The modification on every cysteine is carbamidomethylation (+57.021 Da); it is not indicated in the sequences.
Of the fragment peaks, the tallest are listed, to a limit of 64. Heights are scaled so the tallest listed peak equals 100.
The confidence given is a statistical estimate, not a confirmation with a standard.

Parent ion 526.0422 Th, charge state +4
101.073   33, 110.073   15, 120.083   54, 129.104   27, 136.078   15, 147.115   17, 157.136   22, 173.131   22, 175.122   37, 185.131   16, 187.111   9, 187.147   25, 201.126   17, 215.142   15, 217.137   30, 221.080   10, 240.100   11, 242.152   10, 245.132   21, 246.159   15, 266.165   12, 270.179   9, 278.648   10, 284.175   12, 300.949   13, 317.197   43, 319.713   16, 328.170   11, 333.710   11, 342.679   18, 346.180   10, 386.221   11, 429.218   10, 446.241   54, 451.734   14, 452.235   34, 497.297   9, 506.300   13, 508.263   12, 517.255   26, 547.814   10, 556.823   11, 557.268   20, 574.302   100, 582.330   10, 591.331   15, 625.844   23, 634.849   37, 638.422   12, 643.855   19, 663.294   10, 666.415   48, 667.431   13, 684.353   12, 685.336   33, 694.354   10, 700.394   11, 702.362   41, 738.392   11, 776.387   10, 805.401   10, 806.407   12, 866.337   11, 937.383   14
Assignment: KRNPAVPFTTSSLQQEAAR [0.99]
Modifications: none
Monoisotopic mass: 2100.1076 Da
Error: +15.3 ppm
Intensity explained: 62%
Observed mass: 2100.140 Da
Assignments:
101.073   33 imm Q, 110.073   15 unknown, 120.083   54 imm F, 129.104   27 unknown, 136.078   15 unknown, 147.115   17 unknown, 157.136   22 unknown, 173.131   22 int(SL-CO), 175.122   37 y1+, 185.131   16 unknown, 187.111   9 unknown, 187.147   25 unknown, 201.126   17 int(SL), 215.142   15 unknown, 217.137   30 int(PF-CO), 221.080   10 unknown, 240.100   11 unknown, 242.152   10 int(LQ), 245.132   21 int(PF), 246.159   15 y2+, 266.165   12 unknown, 270.179   9 unknown, 278.648   10 y5-H2O++, 284.175   12 b5++, 300.949   13 unknown, 317.197   43 y3+, 319.713   16 unknown, 328.170   11 int(PFT-H2O), 333.710   11 b6++, 342.679   18 y6-H2O++, 346.180   10 int(PFT), 386.221   11 unknown, 429.218   10 y4-NH3+, 446.241   54 y4+, 451.734   14 unknown, 452.235   34 unknown, 497.297   9 b9-H2O++, 506.300   13 b9++, 508.263   12 unknown, 517.255   26 unknown, 547.814   10 b10-H2O++, 556.823   11 b10++, 557.268   20 unknown, 574.302   100 y5+, 582.330   10 unknown, 591.331   15 b11-H2O++, 625.844   23 unknown, 634.849   37 b12-H2O++, 638.422   12 a6+, 643.855   19 b12++, 663.294   10 unknown, 666.415   48 b6+, 667.431   13 unknown, 684.353   12 y6-H2O+, 685.336   33 y6-NH3+, 694.354   10 unknown, 700.394   11 b13++, 702.362   41 y6+, 738.392   11 unknown, 776.387   10 unknown, 805.401   10 unknown, 806.407   12 unknown, 866.337   11 unknown, 937.383   14 unknown

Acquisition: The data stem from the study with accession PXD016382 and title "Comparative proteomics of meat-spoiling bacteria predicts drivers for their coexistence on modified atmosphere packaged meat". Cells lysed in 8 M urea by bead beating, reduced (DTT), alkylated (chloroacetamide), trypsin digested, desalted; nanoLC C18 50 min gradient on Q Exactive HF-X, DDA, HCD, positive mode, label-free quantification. The sample: material: bacterial cells; medium: meat simulation medium; time: exponential growth phase. Protein digestion was performed with trypsin. MS/MS on Q Exactive HF-X, fragmentation by HCD.